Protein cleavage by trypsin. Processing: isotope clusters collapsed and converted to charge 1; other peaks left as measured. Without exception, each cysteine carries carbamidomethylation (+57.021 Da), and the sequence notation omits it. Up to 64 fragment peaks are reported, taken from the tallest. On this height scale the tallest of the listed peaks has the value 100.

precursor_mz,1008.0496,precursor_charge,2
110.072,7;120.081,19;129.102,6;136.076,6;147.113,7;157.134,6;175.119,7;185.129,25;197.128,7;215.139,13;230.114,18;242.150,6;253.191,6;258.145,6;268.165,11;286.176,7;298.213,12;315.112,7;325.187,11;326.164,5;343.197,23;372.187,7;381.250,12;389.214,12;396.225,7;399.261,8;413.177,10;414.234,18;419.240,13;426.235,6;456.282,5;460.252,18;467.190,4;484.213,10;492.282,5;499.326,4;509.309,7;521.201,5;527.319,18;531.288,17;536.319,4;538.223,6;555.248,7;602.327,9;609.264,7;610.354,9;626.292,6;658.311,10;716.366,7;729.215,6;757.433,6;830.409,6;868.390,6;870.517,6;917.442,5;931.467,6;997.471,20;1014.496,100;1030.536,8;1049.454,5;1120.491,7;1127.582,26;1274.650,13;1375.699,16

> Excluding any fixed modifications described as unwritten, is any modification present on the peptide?
Nope.

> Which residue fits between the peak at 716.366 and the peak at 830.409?
gap=114.043; residue=asparagine (N); residue mass=114.043

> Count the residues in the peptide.
The peptide is 19 residues long.

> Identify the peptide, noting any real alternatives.
IALTQLTFLPSNNAAANQK
Confidence: 99%
Also possible: n/a

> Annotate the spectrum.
{"y1": 147.113, "y3": 389.214, "y4": 460.252, "y5": 531.288, "y6": 602.327, "y7": 716.366, "y8": 830.409, "y9": 917.442, "y10": 1014.496, "y11": 1127.582, "y12": 1274.650, "y13": 1375.699, "b2": 185.129, "b3": 298.213, "b4": 399.261, "b5": 527.319, "y1-18": 129.102, "y2-17": 258.145, "y3-17": 372.187, "y10-17": 997.471, "b4-18": 381.250, "b5-18": 509.309, "b8-18": 870.517, "a2": 157.134, "a5": 499.326, "int(LT-18)": 197.128, "int(LT)": 215.139, "int(TQ)": 230.114, "int(QL)": 242.150, "int(ALT-18)": 268.165, "int(ALT)": 286.176, "int(LTQ-18)": 325.187, "int(LTQ)": 343.197, "int(PSNN)": 413.177, "int(ALTQ)": 414.234, "int(LTQL)": 456.282, "int(PSNNA)": 484.213, "int(PSNNAA)": 555.248, "imm. F": 120.081}